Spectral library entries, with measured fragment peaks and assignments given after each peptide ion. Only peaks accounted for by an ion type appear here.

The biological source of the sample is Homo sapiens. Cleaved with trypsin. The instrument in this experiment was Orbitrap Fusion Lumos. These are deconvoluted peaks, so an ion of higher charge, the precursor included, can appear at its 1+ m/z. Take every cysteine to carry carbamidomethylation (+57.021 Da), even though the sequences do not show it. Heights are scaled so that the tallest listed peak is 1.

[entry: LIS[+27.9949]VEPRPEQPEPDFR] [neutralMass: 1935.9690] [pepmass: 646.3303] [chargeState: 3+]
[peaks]
175.12	0.017 "y1"
199.18	0.203 "a2"
227.18	0.059 "b2"
322.19	0.153 "y2"
342.20	0.026 "b3"
460.77	0.012 "b8++"
534.27	0.033 "y4"
760.36	0.030 "y6"
1367.67	0.313 "y11"
1496.71	0.061 "y12"
1595.78	0.086 "y13"
1692.80	0.174 "y14-H2O"
1710.80	1.000 "y14"
1823.89	0.135 "y15"
Match probability: 90%